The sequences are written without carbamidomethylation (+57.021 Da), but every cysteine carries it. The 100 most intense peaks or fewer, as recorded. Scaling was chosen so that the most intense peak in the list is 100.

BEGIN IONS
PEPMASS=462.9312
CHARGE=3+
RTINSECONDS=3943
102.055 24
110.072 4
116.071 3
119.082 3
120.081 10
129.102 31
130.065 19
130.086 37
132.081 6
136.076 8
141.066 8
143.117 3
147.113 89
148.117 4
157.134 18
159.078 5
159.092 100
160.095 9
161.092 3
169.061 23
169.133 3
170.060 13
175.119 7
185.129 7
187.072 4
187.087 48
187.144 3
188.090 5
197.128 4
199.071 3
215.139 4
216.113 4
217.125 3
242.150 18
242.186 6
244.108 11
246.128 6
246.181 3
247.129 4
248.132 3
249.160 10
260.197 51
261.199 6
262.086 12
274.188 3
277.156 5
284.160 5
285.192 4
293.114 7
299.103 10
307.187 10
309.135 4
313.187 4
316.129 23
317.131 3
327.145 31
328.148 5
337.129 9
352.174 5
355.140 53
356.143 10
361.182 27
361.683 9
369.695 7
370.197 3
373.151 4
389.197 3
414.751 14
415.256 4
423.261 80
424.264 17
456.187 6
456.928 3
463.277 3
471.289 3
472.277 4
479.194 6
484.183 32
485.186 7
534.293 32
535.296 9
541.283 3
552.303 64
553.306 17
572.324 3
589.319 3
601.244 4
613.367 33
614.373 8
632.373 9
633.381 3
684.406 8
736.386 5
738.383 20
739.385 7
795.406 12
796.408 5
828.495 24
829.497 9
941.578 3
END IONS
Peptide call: ALTCIPVSELKR (probable)
Modified residues: only the fixed ones
Elemental formula: C60H107N17O18S
Theoretical neutral mass: 1385.7701 Da
Explained intensity: 10%
Cleavages seen: 5 of 11
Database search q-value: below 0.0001
Protein's organism: Mus musculus
Observed mass: 1385.772 Da
Stretches of unproven order: A1-L2, T3-C4, P6-V7, S8-K11
Peaks accounted for:
- 102.06: Imm-E
- 157.13: a2
- 175.12: y1
- 185.13: b2
- 414.75: y7 2+
- 415.26: y7 2+ iso1
- 456.93: prec-H2O 3+
- 471.29: y8 2+
- 541.28: b5-H2O
- 632.37: y5
- 633.38: y5 iso1
- 828.50: y7
- 829.50: y7 iso1
- 941.58: y8
Apparently also in the isolation window: EGWEYLK (2+), giving y1 147.11, b2 187.07, y2 260.20, b3 373.15, y3 423.26, y4 552.30, y5 738.38, y6 795.41

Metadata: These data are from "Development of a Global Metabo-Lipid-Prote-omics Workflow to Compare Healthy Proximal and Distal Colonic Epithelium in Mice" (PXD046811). Taxonomy: Mus musculus. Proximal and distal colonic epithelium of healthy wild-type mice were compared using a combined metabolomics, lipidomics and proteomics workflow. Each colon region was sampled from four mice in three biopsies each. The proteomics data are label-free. Sample conditions: genotype: wild type; health: healthy. The digesting enzyme was trypsin. Tandem mass spectra were obtained on Q Exactive HF-X by means of HCD fragmentation.